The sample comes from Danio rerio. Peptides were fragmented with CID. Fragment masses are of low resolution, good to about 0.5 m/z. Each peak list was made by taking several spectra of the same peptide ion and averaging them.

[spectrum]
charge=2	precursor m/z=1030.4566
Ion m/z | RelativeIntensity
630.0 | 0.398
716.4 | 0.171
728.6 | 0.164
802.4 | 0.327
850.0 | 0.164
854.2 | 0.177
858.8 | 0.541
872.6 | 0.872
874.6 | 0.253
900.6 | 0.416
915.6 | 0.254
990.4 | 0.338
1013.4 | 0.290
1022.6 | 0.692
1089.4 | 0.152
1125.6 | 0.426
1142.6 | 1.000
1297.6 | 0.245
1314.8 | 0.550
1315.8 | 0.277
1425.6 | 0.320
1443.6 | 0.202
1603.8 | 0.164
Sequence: TIEIC(+57.02)EGDNGVLEC(+57.02)EHGK (0.90)
Mods: carbamidomethylation on C5 and carbamidomethylation on C14
Formula: C83H134N24O33S2
Share of listed intensity explained: 60%
Bond coverage: 7 of 17
Order not shown by the fragments: T1-E3, G7-D8, N9-G10, L12-K18
Peak annotations: b6-H2O 728.6; y14++ 802.4; y15-H2O++ 850.0; y15++ 858.8; y7 872.6; b8-H2O 900.6; b10 1089.4; y10 1142.6; y12-NH3 1297.6; y12 1314.8; y12 M+1 1315.8; y13 1443.6; y14 1603.8